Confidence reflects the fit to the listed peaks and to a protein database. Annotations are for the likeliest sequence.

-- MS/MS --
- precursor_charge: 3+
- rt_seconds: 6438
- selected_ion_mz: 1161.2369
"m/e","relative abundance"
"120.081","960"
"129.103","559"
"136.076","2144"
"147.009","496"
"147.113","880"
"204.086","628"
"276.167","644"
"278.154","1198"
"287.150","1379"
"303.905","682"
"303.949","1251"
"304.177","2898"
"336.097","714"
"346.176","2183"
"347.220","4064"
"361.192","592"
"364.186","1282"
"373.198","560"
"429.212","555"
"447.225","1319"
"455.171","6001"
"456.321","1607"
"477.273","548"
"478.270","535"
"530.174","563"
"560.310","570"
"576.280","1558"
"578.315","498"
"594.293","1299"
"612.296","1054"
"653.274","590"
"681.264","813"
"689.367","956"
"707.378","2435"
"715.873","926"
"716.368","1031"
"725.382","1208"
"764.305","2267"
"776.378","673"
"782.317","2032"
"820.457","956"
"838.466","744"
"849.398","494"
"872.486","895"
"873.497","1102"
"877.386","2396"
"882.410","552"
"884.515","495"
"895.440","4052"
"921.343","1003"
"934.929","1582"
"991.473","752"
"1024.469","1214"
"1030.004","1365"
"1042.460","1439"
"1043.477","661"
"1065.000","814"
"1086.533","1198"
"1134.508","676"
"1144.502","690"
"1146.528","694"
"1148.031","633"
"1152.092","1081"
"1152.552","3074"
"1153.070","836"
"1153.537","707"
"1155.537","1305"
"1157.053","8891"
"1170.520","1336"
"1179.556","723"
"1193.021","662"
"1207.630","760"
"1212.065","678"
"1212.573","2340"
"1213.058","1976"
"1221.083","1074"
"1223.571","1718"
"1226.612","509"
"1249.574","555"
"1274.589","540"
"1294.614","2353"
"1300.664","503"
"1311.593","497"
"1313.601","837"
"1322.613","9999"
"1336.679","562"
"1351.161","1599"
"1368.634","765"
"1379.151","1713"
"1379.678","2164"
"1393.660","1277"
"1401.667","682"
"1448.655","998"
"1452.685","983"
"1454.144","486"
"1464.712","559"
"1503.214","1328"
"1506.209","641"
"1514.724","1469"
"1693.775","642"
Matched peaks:
147.113: y1+ +K
456.321: y4+ +PVL
884.515: y8+
1207.630: y10+ +HW
1336.679: y11+ +E
1322.613: y22++
1379.151: y23++ +I
1452.685: y24++ +F
1503.214: y25++ +T
364.186: b3+ +LSY
477.273: b4+ +L
578.315: b5+ +T
725.382: b6+ +F
838.466: b7+ +I
129.103: y1-H2O+
1313.601: y22-H2O++
346.176: b3-H2O+
560.310: b5-H2O+
707.378: b6-H2O+
820.457: b7-H2O+
1065.000: b18-NH3++
1155.537: prec-NH3+++
530.174: internal-PSDDD
120.081: immonium F
136.076: immonium Y
Putative IDs:
1) LSYLTFIPSDDDIYDC(+57.02)KVEHWGLEEPVLK	90%
Mods: carbamidomethylation on C16; Elemental formula: C160H237N35O50S; Explained intensity: 27%; Cleavages seen: 10 of 28; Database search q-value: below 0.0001; Measured neutral mass: 3480.689 Da; Residues whose order the peaks leave open: L1-Y3, P8-V18, H20-W21, G22-E25, P26-L28

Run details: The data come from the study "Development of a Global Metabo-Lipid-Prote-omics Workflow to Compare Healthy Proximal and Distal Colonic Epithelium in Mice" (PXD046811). Biological source: Mus musculus. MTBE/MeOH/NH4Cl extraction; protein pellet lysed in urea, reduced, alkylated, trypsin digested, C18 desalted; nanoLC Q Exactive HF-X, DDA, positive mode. Recorded for this sample: genotype: wild type; health: healthy. Protein digestion was performed with trypsin. Acquired on Q Exactive HF-X with HCD.